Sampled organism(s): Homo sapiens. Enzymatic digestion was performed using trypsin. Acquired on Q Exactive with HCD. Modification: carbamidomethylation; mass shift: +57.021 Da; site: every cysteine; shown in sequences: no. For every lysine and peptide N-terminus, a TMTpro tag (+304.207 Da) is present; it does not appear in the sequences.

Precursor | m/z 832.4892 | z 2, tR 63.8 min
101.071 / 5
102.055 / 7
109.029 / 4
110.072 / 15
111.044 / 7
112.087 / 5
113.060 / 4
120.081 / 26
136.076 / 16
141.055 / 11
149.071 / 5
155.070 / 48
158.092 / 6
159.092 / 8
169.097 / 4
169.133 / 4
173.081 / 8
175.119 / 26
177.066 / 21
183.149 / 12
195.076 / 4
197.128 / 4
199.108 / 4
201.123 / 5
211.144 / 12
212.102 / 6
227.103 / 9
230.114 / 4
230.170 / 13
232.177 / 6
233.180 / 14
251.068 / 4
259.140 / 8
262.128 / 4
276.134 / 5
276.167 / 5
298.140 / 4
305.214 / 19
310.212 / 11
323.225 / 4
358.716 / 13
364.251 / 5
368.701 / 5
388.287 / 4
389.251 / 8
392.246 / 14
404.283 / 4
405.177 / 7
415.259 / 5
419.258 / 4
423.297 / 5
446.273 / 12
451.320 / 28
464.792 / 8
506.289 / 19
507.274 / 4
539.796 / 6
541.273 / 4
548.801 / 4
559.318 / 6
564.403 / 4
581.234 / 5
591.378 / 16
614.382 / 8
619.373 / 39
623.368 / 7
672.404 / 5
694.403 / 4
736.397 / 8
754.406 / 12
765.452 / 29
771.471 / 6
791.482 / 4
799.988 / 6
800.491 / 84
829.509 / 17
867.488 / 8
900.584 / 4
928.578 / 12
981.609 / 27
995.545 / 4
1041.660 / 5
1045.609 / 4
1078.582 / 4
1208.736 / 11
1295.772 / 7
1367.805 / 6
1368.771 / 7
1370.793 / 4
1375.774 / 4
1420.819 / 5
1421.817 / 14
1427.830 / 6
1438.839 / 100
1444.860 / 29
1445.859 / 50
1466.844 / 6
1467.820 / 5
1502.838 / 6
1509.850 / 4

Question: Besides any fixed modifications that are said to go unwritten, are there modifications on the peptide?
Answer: Yes. Modification(s): oxidation on M10.

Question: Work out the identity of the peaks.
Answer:
y1	175.119
y2	276.167
y3	389.251
y6	736.397
y6++	368.701
y9	1045.609
b1	392.246
b3	506.289
b4	619.373
b6	829.509
b7	928.578
b8	1041.660
y1-NH3	158.092
y2-NH3	259.140
y5-CH4SO	559.318
y6-CH4SO	672.404
y7-CH4SO	771.471
y9-CH4SO	981.609
y12-CH4SO	1208.736
b11-H2O	1370.793
a1	364.251
a4	591.378
a7	900.584
parent-CH4SO++	800.491
Imm-R-NH3	112.087
intact tag	305.214

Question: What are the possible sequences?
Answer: SGGLPLVLSM[+15.9949]LTR, 0.99

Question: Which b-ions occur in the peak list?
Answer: b1, b3, b4, b6, b7 and b8.

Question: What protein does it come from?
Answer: Ubiquitin carboxyl-terminal hydrolase 9X (USP9X, Q93008), residues 1120 to 1132.

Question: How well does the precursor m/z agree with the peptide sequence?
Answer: Theory gives m/z 832.4904; the error is then -1.5 ppm.